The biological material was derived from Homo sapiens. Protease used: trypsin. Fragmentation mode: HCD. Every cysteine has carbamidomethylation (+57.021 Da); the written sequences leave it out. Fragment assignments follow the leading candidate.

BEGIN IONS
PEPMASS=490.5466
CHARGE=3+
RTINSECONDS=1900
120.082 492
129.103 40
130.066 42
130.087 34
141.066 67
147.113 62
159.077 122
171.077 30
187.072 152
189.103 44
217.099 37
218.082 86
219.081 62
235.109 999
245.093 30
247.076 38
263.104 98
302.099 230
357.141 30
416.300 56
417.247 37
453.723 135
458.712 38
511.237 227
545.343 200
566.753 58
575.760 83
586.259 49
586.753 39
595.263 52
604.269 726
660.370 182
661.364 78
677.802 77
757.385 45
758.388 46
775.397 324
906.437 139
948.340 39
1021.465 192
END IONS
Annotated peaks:
y1 147.113
y3 416.300
y4 545.343
y5 660.370
y6 775.397
y7 906.437
y7²⁺ 453.723
y8 1021.465
y8²⁺ 511.237
y9²⁺ 575.760
y10²⁺ 604.269
y11²⁺ 677.802
b2 263.104
y1-H2O 129.103
y1-NH3 130.087
y6-H2O 757.385
y9-H2O²⁺ 566.753
y10-H2O²⁺ 595.263
b2-H2O 245.093
a2 235.109
int GE-CO 159.077
int GE 187.072
int DM-CO 219.081
int DM 247.076
int GED 302.099
imm. F 120.082
Putative peptide: N[Deamidated]FGEDMDDERLK (prob. 99%)
Modified residues: deamidation on N1; Elemental formula: C60H92N16O25S; Precursor error: +2.7 ppm; Share of listed intensity explained: 88%; Bond coverage: 10 of 11; Neutral mass: 1468.618 Da; Order not shown by the fragments: R10-L11